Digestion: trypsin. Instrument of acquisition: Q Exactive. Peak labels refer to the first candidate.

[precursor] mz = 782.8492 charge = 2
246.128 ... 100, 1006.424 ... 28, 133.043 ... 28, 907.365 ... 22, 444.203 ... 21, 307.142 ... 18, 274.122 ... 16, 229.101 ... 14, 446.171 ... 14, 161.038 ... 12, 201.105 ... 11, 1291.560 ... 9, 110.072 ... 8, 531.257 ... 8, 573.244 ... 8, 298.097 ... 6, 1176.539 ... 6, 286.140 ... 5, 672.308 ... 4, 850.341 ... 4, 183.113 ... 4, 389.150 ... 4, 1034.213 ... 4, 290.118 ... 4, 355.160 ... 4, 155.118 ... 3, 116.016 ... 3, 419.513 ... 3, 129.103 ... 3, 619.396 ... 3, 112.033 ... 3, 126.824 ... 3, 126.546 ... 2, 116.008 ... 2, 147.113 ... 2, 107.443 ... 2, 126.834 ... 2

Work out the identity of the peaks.
147.113 is y1 | 307.142 is y2 | 444.203 is y3 | 573.244 is y4 | 850.341 is y6 | 907.365 is y7 | 1006.424 is y8 | 1176.539 is y10 | 1291.560 is y11 | 274.122 is b2 | 389.150 is b3 | 446.171 is b4 | 129.103 is y1-H2O | 290.118 is y2-NH3 | 133.043 is a1 | 246.128 is a2 | 286.140 is int. IDG | 298.097 is int. HC(cam) | 110.072 is H immonium

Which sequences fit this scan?
C(cam)IDGIVGNYEHC(cam)K, probability 0.99

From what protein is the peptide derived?
Aspartate ammonia-lyase (aspA, S6A927, Treponema pedis), residues 375 to 387.